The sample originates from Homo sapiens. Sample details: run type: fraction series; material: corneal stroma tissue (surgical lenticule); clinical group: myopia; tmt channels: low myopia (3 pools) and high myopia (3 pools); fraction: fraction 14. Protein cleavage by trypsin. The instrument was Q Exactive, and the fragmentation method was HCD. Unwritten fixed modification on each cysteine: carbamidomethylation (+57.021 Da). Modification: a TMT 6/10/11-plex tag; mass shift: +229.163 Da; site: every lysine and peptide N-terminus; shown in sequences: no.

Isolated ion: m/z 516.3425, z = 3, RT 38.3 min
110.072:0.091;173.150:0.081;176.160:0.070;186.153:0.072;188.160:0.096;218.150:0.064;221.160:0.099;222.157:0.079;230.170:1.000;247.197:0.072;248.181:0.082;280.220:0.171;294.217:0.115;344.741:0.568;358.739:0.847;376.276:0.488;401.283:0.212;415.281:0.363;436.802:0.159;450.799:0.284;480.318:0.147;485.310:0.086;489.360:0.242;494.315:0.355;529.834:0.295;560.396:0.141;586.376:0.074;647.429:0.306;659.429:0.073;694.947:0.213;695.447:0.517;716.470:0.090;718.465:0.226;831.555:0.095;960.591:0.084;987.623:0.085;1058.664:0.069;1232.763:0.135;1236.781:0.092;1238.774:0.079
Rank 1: KELASALK, secure, 99%
Modifications: only the fixed ones
Chemical formula: C62[13C]12H130N13[15N]3O18
Calculated monoisotopic mass: 1546.0063 Da
Precursor error: -0.4 ppm
Matched intensity: 62%
Bonds covered: 7 of 7
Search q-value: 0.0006
Observed mass: 1546.006 Da
Fragment matches: whole tag (230.170), b2++ (358.739), y1 (376.276), b3++ (415.281), b5++ (494.315), y4 (647.429), b6++ (529.834), b4++ (450.799), y2 (489.360), y5 (718.465), y3 (560.396), b1++ (294.217), y6 (831.555), b2 (716.470), b5-H2O++ (485.310), b5 (987.623), y7 (960.591), b7++ (586.376), b6 (1058.664)